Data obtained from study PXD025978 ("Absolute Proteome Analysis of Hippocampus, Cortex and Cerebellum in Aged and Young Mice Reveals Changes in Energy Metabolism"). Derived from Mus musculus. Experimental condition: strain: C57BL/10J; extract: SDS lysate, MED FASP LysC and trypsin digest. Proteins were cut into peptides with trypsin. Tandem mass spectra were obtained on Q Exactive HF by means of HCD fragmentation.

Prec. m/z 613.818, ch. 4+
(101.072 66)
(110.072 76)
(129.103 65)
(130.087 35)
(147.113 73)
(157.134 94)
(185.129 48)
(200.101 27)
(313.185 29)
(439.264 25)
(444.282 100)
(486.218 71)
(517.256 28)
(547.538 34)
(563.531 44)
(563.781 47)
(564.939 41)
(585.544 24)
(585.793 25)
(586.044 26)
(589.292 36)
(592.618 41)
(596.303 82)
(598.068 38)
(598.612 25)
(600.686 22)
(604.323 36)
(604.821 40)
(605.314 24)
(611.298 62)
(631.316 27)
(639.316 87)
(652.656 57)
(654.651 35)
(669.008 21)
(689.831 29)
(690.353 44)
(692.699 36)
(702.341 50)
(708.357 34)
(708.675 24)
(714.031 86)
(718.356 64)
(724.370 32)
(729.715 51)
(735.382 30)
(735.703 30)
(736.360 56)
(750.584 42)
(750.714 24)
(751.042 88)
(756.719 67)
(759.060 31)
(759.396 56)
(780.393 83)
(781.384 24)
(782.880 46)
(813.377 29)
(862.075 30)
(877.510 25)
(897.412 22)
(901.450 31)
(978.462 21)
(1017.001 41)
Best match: LAQALHEM(ox)REQHDAQVRLYK, 90%
Modifications: oxidation on M8 | Chemical formula: C105H170N34O32S | Intensity explained: 37% | Cleavages seen: 7 of 19 | Protein match: Lamin-B1 (Lmnb1, P14733) | Neutral mass: 2451.243 Da | Order not fixed by the main ion series: H6-D13, A14-Y19
Interpreted peaks:
- 101.072: Q immonium
- 110.072: H immonium
- 129.103: y1-18
- 130.087: y1-17
- 147.113: y1
- 157.134: a2
- 185.129: b2
- 313.185: b3
- 439.264: y7^2
- 585.544: y19^4
- 585.793: y19^4+i
- 586.044: y19^4+2i
- 589.292: b10-18^2
- 652.656: y15^3
- 690.353: y16^3
- 714.031: y17^3
- 756.719: y18^3
- 780.393: y19^3
- 877.510: y7
- 901.450: y14-17^2
- 978.462: y15^2